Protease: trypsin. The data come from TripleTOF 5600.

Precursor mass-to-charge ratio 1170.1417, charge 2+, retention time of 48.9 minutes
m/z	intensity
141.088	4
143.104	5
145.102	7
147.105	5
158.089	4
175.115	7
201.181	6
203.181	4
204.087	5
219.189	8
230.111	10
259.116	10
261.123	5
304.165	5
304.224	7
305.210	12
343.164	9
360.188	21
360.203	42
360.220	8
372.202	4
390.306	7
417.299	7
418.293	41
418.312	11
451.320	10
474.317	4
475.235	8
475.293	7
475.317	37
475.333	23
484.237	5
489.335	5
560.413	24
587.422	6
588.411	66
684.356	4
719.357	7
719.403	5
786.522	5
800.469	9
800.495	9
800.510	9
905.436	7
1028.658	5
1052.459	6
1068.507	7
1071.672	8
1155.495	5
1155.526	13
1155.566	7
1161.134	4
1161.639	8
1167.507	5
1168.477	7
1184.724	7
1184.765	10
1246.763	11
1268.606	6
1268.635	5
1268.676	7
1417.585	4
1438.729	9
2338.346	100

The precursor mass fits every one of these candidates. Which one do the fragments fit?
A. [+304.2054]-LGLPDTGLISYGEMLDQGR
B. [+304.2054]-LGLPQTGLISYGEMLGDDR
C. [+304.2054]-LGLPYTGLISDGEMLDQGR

Selected: A, [+304.2054]-LGLPDTGLISYGEMLDQGR.

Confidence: high, 99%
Explained peaks:
b3: 588.411
y3: 360.203
b1: 418.293
b2: 475.317
a3: 560.413
b5: 800.469
y13: 1438.729
precursor-H2O++ isotope: 1161.639
y4: 475.235
y8: 905.436
b9: 1184.724
a1: 390.306
y6: 719.357
y11: 1268.606
y10: 1155.495
precursor-H2O++: 1161.134